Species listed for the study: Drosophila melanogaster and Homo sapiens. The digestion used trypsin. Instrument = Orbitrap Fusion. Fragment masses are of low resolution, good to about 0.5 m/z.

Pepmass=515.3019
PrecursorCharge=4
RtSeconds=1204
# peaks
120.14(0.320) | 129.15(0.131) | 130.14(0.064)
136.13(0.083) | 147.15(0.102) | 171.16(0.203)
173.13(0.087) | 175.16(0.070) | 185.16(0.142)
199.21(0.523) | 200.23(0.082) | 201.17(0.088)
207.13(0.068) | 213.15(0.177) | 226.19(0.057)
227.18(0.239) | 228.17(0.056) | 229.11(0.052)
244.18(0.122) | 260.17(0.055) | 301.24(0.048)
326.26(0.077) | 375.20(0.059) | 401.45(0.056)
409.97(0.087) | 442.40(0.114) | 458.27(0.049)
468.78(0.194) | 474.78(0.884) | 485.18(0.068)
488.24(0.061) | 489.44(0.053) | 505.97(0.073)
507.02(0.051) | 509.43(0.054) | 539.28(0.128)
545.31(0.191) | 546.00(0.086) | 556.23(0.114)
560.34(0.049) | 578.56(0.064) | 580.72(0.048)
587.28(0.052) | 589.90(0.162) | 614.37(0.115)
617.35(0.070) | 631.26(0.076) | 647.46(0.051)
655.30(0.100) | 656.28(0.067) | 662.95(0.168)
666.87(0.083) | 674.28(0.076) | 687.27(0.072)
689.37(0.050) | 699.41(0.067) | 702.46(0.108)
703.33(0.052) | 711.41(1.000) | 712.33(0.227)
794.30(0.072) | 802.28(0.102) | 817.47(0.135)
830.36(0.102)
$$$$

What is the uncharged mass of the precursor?
The m/z less the proton mass (1.00728), all multiplied by 4, is 2057.178 Da.

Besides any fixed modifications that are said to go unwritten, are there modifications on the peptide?
None.

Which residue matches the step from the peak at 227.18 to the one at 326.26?
The residue mass of valine (V) is 99.07, which matches the gap of 99.08.

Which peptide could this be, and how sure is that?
{"LIVVPDPPHANRPLPPTPK": "99%"}

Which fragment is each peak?
129.15 -> y1-H2O | 147.15 -> y1 | 173.13 -> y3(2+) | 199.21 -> a2 | 226.19 -> y2-H2O | 227.18 -> b2 | 244.18 -> y2 | 326.26 -> b3 | 375.20 -> y7(2+) | 409.97 -> y11(3+) | 442.40 -> y4 or y12(3+) | 474.78 -> y13(3+) | 539.28 -> y5 | 546.00 -> y10(2+) | 614.37 -> y11(2+) | 655.30 -> b12(2+) | 662.95 -> y12(2+) | 702.46 -> y13-H2O(2+) | 711.41 -> y13(2+) | 817.47 -> y15(2+)

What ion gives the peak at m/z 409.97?
m/z 409.97 is y11(3+): the last 11 residues (HANRPLPPTPK), charge 3+.

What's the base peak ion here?
m/z 711.41 is assigned as y13(2+), that is, the last 13 residues (PPHANRPLPPTPK), charge 2+.

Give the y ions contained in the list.
y1, y2, y3, y5, y7, y10, y11, y12, y13 and y15.